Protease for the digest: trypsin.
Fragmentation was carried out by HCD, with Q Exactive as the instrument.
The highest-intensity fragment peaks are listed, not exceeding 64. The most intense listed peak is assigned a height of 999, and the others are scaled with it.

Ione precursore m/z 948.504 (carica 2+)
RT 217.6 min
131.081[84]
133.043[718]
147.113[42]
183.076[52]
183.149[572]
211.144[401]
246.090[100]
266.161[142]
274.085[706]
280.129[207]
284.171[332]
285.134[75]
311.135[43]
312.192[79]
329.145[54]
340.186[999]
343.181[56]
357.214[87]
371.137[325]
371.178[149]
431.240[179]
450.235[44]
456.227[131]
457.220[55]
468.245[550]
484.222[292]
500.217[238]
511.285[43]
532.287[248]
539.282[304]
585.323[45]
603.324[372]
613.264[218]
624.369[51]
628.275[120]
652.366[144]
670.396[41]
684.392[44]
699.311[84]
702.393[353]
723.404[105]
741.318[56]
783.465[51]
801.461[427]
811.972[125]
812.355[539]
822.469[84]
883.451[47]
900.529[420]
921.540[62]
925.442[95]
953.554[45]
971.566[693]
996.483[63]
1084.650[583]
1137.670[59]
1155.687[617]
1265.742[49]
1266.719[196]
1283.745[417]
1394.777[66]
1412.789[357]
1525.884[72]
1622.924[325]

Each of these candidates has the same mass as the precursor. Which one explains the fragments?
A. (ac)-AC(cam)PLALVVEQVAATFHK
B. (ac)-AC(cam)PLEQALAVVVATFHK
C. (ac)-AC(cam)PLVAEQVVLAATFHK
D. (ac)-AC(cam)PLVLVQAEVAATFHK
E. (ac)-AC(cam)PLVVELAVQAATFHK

Candidate B, (ac)-AC(cam)PLEQALAVVVATFHK. Matched fragment ions of the b and y series: 12 for A, 24 for B, 12 for C, 12 for D and 12 for E.

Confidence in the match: almost certain
Fragment ions: int PLE 340.186; imm(C(cam)) 133.043; b2 274.085; y9 971.566; y11 1155.687; y10 1084.650; int PL-28 183.149; int PLEQ 468.245; b7 812.355; y7 801.461; y8 900.529; y12 1283.745; int PL 211.144; y5 603.324; y13 1412.789; y6 702.393; y2 284.171; b3 371.137; y15 1622.924; int PLEQA 539.282; b4 484.222; y4 532.287; int C(cam)PLE 500.217; b5 613.264; y12-17 1266.719; y3 431.240; int PLEQAL 652.366; y2-18 266.161; a4 456.227; y15^2 811.972; a2 246.090; b8 925.442; int FH 285.134; y14 1525.884; y13-18 1394.777; b9 996.483; y11-18 1137.670; b6 741.318; int ATFH 457.220; int EQA 329.145; y12-18 1265.742; y9-18 953.554; int EQA-18 311.135; y1 147.113